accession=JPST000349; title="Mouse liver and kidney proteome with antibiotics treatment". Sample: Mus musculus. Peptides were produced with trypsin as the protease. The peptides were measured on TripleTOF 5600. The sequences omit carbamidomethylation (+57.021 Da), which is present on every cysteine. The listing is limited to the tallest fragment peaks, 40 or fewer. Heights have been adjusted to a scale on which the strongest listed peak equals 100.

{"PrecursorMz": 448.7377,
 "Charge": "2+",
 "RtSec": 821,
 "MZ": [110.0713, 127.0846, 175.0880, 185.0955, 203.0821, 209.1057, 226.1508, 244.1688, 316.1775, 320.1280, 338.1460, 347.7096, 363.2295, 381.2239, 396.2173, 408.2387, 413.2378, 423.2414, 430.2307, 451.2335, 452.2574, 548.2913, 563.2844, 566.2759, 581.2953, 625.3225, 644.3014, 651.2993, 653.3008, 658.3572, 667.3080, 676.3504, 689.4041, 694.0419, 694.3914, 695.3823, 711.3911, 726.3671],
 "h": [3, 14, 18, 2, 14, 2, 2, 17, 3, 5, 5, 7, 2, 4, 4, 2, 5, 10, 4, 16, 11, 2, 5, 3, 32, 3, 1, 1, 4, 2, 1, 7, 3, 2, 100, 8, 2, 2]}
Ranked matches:
  AMLEAHPK: high
Modifications: none; Theoretical neutral mass: 895.4586 Da; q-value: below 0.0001; Taxon: Mus musculus; Observed mass: 895.461 Da; Order not shown by the fragments: A1-M2, P7-K8
Annotation: y2 at 244.17; y3 at 381.22; y4 at 452.26; y5 at 581.30; y6 at 694.39; b2 at 203.08; b6 at 653.30; y2-H2O at 226.15; y5-H2O at 563.28; a2 at 175.09; Imm-H at 110.07